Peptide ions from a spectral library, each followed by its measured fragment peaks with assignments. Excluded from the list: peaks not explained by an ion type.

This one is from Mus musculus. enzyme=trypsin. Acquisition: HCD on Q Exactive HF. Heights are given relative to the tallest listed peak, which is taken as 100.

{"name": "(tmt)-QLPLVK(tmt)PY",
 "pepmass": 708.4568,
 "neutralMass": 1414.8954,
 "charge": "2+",
 "mzs": [183.149, 211.144, 230.170, 279.134, 310.212, 324.228, 330.233, 358.228, 423.296, 443.318, 455.318, 457.333, 471.313, 568.365, 569.392, 570.418, 618.381, 636.392, 653.455, 667.471, 681.450, 735.461, 752.521, 780.516, 848.546, 945.597, 1058.680, 1059.681],
 "intensities": [5, 12, 100, 7, 4, 2, 27, 83, 1, 13, 11, 5, 38, 4, 2, 2, 3, 9, 6, 17, 14, 4, 5, 8, 2, 11, 1, 1],
 "annotation": ["internal-LP-28", "internal-LP", "tag ion", "y2", "internal-PLV", "internal-LPL", "a1", "b1", "internal-LPLV", "a2", "internal-K(tmt)P", "internal-VK(tmt)", "b2", "b3", "b6^2", "internal-LVK(tmt)", "y3-18", "y3", "a4", "internal-PLVK(tmt)", "b4", "y4", "a5", "b5", "y5", "y6", "y7", "y7+i"]}
Estimated probability: 99%

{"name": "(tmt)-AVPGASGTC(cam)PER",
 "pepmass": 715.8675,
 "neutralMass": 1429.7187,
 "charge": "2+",
 "mzs": [133.043, 155.082, 158.093, 175.119, 199.108, 226.119, 227.103, 230.170, 258.091, 273.212, 287.135, 301.207, 313.151, 372.280, 384.188, 387.134, 400.275, 401.214, 471.220, 544.218, 554.349, 625.386, 712.419, 719.314, 806.346, 870.487, 934.405, 1013.446, 1014.431, 1031.458, 1130.526],
 "intensities": [5, 3, 5, 30, 4, 6, 9, 48, 3, 37, 3, 100, 3, 23, 18, 4, 41, 9, 3, 5, 4, 5, 1, 2, 4, 2, 7, 4, 6, 44, 7],
 "annotation": ["Imm-C(cam)", "internal-PG", "y1-17", "y1", "internal-PE-28", "internal-PGA", "internal-PE", "tag ion", "internal-C(cam)P", "a1", "y2-17", "b1", "internal-PGAS", "a2", "y3-17", "internal-C(cam)PE", "b2", "y3", "internal-PGASGT", "y4-17", "b4", "b5", "b6", "y6", "y7", "b8", "y9", "y10-18", "y10-17", "y10", "y11"]}
Estimated probability: 99%

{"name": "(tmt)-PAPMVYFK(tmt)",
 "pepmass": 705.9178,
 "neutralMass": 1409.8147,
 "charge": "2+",
 "mzs": [136.076, 169.097, 201.106, 229.101, 230.170, 327.223, 328.169, 370.265, 376.275, 398.260, 399.206, 491.232, 495.313, 523.345, 598.359, 626.354, 686.408, 697.428, 725.422, 785.477, 860.491, 888.486, 916.517, 1013.570, 1084.604],
 "intensities": [3, 2, 7, 14, 100, 3, 13, 34, 19, 34, 1, 4, 2, 17, 7, 15, 20, 8, 10, 8, 3, 4, 2, 17, 3],
 "annotation": ["Imm-Y", "internal-AP", "internal-PM-28", "internal-PM", "tag ion", "b1", "internal-PMV", "a2", "y1", "b2", "internal-APMV", "internal-PMVY", "b3", "y2", "a4", "b4", "y3", "a5", "b5", "y4", "a6", "b6", "y5", "y6", "y7"]}
Estimated probability: 99%

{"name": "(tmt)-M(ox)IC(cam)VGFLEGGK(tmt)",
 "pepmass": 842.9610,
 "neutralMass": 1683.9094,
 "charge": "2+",
 "mzs": [120.081, 230.170, 376.275, 377.206, 426.291, 433.298, 490.318, 586.322, 619.363, 650.317, 685.390, 732.447, 742.413, 810.960, 879.517, 889.480, 936.535, 1002.562, 1035.603, 1131.608, 1195.635, 1308.716],
 "intensities": [10, 100, 24, 7, 13, 2, 28, 24, 11, 2, 7, 9, 12, 10, 2, 8, 14, 2, 6, 7, 6, 2],
 "annotation": ["Imm-F", "tag ion", "y1", "b1", "b2-64", "y2", "y3", "b3-64", "y4", "b3", "b4-64", "y5", "b5-64", "precursor-64^2", "y6", "b6-64", "y7", "b7-64", "y8", "b8-64", "y9", "y10"]}
Estimated probability: 99%